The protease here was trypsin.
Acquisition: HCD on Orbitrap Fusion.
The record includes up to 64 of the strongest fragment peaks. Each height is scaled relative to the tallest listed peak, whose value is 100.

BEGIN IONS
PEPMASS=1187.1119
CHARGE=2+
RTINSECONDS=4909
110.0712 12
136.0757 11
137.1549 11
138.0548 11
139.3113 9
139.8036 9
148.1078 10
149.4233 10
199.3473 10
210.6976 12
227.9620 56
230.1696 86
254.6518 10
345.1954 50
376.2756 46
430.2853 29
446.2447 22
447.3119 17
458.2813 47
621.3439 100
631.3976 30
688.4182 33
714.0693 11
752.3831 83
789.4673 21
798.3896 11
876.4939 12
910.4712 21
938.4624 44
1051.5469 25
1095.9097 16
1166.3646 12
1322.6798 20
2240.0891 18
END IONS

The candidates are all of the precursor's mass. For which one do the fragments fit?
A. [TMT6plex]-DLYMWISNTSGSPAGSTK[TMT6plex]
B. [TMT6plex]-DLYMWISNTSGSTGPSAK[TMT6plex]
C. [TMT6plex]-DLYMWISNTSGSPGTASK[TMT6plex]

Answer: B ([TMT6plex]-DLYMWISNTSGSTGPSAK[TMT6plex]). The b and y ion matches total 10 for A, 13 for B and 10 for C.

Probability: 99%
Fragment assignments:
621.3439 → b3+
230.1696 → whole tag
752.3831 → b4+
345.1954 → b1+
458.2813 → b2+
376.2756 → y1+
938.4624 → b5+
688.4182 → y5+
631.3976 → y4+
430.2853 → a2+
1051.5469 → b6+
910.4712 → a5+
789.4673 → y6+
1322.6798 → y12+
447.3119 → y2+
876.4939 → y7+
136.0757 → Y immonium